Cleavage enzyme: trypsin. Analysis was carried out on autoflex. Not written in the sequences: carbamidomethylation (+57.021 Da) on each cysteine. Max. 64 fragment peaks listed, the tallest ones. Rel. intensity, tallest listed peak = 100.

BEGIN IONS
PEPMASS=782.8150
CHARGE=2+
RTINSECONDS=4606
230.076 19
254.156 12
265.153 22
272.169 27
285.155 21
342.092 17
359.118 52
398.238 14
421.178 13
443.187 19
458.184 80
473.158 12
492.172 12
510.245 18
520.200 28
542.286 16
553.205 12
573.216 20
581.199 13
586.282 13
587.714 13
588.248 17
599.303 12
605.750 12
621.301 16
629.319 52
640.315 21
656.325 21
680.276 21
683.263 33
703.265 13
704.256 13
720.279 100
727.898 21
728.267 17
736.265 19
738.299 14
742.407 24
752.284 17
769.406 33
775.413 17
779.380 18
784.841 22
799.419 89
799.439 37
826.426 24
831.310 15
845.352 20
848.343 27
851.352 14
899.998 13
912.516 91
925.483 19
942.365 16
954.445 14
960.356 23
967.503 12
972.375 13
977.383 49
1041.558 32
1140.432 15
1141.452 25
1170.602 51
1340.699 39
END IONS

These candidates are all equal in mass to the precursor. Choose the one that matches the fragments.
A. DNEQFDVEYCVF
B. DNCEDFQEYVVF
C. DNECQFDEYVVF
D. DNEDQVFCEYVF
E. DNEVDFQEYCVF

Best fit: E
Ion matches (b and y): 7 for A, 3 for B, 4 for C, 4 for D and 11 for E.

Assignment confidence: near certain
Matched peaks:
ion	m/z
b2	230.076
y2	265.153
b3-NH3	342.092
b3	359.118
b4	458.184
DFQE internal	520.200
b5	573.216
QEYC internal	581.199
y4	588.248
b6-NH3	703.265
b6	720.279
b7-NH3	831.310
y6	845.352
b7	848.343
b8-NH3	960.356
b8	977.383
b9	1140.432